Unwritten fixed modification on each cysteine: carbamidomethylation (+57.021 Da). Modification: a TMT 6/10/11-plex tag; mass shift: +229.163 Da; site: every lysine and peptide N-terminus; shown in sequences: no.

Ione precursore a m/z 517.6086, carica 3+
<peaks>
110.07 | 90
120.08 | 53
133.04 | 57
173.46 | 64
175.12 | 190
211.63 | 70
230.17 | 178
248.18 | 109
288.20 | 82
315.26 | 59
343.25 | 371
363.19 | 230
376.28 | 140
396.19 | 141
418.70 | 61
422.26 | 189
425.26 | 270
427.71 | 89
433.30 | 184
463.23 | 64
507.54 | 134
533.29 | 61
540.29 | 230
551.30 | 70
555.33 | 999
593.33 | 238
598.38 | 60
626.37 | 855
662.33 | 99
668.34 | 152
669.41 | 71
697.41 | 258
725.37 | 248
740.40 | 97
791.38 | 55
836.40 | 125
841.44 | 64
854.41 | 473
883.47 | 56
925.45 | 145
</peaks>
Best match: LPDAAQ(+0.98)GQDHLR (prob. 0.99)
Formula: C63[13C]4H108N19[15N]O22; Precursor error: -0.8 ppm; Intensity explained: 75%; Taxon: Chaetomium thermophilum; Measured neutral mass: 1549.804 Da; Residues the ladder does not order: P2-D3
Explained peaks: 175.12 (y1) | 288.20 (y2) | 425.26 (y3) | 540.29 (y4) | 668.34 (y5) | 725.37 (y6) | 363.19 (y6 2+) | 854.41 (y7) | 427.71 (y7 2+) | 925.45 (y8) | 463.23 (y8 2+) | 343.25 (b1) | 555.33 (b3) | 626.37 (b4) | 697.41 (b5) | 883.47 (b7) | 836.40 (y7-H2O) | 418.70 (y7-H2O 2+) | 315.26 (a1) | 598.38 (a4) | 669.41 (a5) | 110.07 (Imm-H) | 230.17 (whole tag)

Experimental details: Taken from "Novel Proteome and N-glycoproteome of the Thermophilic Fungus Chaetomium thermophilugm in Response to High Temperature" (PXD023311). Source species: Thermochaetoides thermophila. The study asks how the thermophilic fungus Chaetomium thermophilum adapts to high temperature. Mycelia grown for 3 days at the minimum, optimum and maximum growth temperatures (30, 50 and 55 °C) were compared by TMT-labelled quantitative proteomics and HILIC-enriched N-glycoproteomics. Conditions of this sample: strain: CGMCC 3.17990; material: mycelium; medium: CCM medium; time: 3 days growth; temperature: 30, 50 and 55 °C mixed in one TMT set; fraction: 4. Digestion was done with trypsin. MS instrument: Q Exactive Plus | fragmentation: HCD.